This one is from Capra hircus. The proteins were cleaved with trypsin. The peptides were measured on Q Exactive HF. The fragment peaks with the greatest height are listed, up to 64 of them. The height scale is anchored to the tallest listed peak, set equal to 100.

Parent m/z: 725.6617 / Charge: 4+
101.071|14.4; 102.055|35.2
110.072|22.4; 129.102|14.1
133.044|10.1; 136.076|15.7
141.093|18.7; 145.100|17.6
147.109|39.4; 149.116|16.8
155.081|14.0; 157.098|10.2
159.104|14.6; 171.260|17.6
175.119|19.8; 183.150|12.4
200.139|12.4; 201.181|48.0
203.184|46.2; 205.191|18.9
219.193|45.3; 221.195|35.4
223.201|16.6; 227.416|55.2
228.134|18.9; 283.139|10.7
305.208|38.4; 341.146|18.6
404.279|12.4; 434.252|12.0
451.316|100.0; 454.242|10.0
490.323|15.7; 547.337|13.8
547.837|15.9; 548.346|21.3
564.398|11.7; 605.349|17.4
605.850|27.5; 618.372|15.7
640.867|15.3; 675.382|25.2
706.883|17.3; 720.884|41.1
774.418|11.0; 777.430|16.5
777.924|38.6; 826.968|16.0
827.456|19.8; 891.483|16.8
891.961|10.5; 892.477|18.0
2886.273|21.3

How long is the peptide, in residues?
Residue count: 17.

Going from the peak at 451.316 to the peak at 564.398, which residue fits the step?
The gap is 113.082, which matches leucine or isoleucine (L/I), residue mass 113.084.

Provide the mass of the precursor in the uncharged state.
A neutral mass of 2898.618 Da follows from (m/z − 1.00728) × 4.

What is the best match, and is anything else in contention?
[+304.2054]-IK[+304.2054]EN[+0.9840]DAC[+57.0215]LVEVNLNNIK[+304.2054] (prob. 98%)

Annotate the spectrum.
- 451.316: y1
- 720.884: b7^2+
- 102.055: E immonium
- 605.349: b5^2+
- 891.483: b10^2+
- 777.430: b8^2+
- 826.968: b9^2+
- 547.837: b4^2+
- 490.323: b3^2+
- 640.867: b6^2+
- 564.398: y2
- 133.044: C(cam) immonium